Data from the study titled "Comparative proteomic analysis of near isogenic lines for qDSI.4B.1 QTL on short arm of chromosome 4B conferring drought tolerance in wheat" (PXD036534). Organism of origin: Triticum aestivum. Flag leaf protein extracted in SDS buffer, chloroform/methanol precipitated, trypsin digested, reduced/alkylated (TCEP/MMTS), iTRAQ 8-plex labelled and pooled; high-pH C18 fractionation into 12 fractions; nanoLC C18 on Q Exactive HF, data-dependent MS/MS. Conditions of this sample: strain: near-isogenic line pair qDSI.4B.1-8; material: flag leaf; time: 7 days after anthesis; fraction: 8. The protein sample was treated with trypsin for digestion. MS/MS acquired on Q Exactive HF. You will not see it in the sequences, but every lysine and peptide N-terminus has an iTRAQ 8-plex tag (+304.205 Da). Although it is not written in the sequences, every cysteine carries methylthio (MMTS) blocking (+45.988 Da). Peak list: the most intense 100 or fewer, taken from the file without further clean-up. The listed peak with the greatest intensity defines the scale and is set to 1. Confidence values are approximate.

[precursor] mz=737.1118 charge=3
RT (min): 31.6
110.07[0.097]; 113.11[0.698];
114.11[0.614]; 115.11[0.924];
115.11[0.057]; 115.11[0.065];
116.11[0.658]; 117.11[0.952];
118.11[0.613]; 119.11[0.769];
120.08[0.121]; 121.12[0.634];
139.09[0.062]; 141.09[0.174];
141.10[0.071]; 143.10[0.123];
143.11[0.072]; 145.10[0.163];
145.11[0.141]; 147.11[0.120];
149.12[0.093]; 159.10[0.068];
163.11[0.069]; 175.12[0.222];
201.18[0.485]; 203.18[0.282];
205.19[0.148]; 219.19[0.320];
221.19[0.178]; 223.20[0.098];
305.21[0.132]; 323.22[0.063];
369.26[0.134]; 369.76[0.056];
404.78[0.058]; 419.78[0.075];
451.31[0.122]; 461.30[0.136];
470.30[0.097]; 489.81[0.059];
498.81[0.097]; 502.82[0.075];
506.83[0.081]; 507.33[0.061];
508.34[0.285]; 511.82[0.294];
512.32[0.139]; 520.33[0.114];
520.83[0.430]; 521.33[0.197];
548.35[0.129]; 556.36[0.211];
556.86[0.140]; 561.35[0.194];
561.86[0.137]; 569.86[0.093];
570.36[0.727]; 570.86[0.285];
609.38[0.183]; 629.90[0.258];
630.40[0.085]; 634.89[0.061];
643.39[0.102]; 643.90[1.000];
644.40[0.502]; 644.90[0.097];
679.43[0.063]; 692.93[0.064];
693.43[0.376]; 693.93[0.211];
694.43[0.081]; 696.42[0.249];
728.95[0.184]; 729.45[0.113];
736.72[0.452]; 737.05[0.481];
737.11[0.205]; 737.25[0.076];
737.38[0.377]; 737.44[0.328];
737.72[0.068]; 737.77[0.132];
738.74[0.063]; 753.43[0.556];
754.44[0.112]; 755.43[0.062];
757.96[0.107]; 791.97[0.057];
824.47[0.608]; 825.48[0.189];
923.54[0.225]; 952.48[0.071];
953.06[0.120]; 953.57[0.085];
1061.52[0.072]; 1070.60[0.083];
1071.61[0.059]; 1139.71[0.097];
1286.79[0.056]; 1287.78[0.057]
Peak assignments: 113.11 is tag reporter | 114.11 is tag reporter | 115.11 is tag reporter | 115.11 is tag reporter | 115.11 is tag reporter | 116.11 is tag reporter | 117.11 is tag reporter | 118.11 is tag reporter | 119.11 is tag reporter | 121.12 is tag reporter | 305.21 is tag ion | 369.26 is b1++ | 369.76 is b1++ isotope | 419.78 is b2++ | 451.31 is y1+ | 461.30 is b3-H2O++ | 470.30 is b3++ | 508.34 is y2+ | 511.82 is b4-H2O++ | 512.32 is b4-H2O++ isotope | 520.83 is b4++ | 521.33 is b4++ isotope | 561.35 is b5-H2O++ | 561.86 is b5-H2O++ isotope | 570.36 is b5++ | 570.86 is b5++ isotope | 609.38 is y3+ | 634.89 is b6-H2O++ | 643.90 is b6++ | 644.40 is b6++ isotope | 644.90 is b6++ 2nd isotope | 693.43 is b7++ | 693.93 is b7++ isotope | 694.43 is b7++ 2nd isotope | 696.42 is y4+ | 728.95 is b8++ | 729.45 is b8++ isotope | 737.11 is parent+++ | 737.44 is parent+++ isotope | 737.77 is parent+++ 2nd isotope | 753.43 is y5+ | 754.44 is y5+ isotope | 755.43 is y5+ 2nd isotope | 791.97 is b10-H2O++ | 824.47 is y6+ | 825.48 is y6+ isotope | 923.54 is y7+ | 1070.60 is y8+ | 1071.61 is y8+ isotope | 1139.71 is b5+ | 1286.79 is b6+ | 1287.78 is b6+ isotope
Proposed sequence: KTTTVFVAGSTGK
Chance of being right: 99%
Other candidates: none in contention
Mods: only the fixed ones
Elemental formula: C78[13C]21H169N24[15N]3O28
Theoretical neutral mass: 2208.3246 Da
Backbone bonds with an ion: 12 of 12
Residues the ladder does not order: none